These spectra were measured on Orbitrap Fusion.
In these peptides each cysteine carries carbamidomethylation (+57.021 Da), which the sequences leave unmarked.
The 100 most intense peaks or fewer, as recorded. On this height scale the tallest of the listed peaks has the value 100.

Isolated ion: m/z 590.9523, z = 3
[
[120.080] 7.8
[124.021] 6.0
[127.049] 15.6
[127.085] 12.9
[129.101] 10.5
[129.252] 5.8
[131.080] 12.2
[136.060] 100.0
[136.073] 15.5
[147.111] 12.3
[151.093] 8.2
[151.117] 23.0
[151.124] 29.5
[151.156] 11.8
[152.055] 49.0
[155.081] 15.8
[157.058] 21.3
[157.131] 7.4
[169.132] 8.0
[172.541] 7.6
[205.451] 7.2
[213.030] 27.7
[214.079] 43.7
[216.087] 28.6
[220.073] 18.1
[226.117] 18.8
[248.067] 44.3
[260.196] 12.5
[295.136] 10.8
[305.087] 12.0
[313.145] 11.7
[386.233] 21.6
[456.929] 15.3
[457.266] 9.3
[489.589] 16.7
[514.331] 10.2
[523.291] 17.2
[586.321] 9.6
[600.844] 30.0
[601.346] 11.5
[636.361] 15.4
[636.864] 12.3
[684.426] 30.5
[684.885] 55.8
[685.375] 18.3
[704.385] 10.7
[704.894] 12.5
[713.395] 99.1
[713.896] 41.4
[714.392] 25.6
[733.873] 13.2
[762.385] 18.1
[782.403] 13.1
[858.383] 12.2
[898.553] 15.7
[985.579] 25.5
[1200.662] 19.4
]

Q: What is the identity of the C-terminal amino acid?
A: Lysine, symbol K.

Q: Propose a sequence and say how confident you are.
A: SCGPASQSTLGLKGS(+79.97)LK
Confidence in the match: 0.99

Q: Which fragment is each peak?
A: 147.111: y1, 260.196: y2, 782.403: y7, 733.873: y14^2, 489.589: y14^3, 762.385: y15^2, 248.067: b2, 305.087: b3, 129.101: y1-H2O, 386.233: y4-H3PO4, 514.331: y5-H3PO4, 684.426: y7-H3PO4, 898.553: y9-H3PO4, 985.579: y10-H3PO4, 1200.662: y12-H3PO4, 600.844: y12-H3PO4^2, 636.361: y13-H3PO4^2, 684.885: y14-H3PO4^2, 713.395: y15-H3PO4^2, 220.073: a2, 127.085: internal GP-CO, 155.081: internal GP, 226.117: internal GPA, 313.145: internal GPAS, 601.346: y12-H3PO4^2 iso1, 636.864: y13-H3PO4^2 iso1, 685.375: y14-H3PO4^2 iso1, 713.896: y15-H3PO4^2 iso1, 714.392: y15-H3PO4^2 iso2